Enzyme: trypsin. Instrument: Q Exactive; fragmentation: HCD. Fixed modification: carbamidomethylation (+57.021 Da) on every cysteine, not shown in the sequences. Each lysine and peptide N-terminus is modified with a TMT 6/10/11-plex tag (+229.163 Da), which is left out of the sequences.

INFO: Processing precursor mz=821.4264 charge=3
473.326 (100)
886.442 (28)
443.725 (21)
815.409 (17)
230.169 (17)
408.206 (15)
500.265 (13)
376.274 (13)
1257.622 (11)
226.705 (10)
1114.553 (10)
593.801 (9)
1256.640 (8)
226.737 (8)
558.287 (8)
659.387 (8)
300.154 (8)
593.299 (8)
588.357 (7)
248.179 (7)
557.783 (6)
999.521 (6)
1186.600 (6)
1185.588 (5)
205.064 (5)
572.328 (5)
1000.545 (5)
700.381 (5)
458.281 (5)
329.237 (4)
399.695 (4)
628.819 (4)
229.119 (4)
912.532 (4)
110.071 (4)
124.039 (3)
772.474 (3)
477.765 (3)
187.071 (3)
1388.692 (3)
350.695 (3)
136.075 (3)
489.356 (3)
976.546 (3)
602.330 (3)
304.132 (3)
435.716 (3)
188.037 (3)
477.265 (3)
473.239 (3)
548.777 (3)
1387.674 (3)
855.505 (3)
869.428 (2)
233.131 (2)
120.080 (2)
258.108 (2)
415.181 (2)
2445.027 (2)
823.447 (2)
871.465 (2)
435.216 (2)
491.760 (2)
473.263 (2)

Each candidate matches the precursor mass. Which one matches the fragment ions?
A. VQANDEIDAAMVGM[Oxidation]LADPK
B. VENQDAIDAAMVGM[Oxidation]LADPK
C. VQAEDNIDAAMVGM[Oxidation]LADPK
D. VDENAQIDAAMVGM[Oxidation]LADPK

VENQDAIDAAMVGM[Oxidation]LADPK, listed as B.

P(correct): 98%
Peak labels: 473.326 = y2; 886.442 = b6; 815.409 = b5; 230.169 = tag ion; 376.274 = y1; 1257.622 = b10 13C; 1114.553 = b8; 1256.640 = b10; 659.387 = y4; 300.154 = int DAI; 588.357 = y3; 999.521 = b7; 1186.600 = b9 13C; 1185.588 = b9; 205.064 = int GM[Oxidation]; 572.328 = b3; 700.381 = b4; 458.281 = b2; 329.237 = b1; 229.119 = int ID; 912.532 = y7-64; 772.474 = y5; 187.071 = int DA; 1388.692 = b11 13C; 976.546 = y7; 304.132 = int VGM[Oxidation]; 1387.674 = b11; 855.505 = y6-64; 869.428 = b6-17; 258.108 = int DAA; 415.181 = int DAID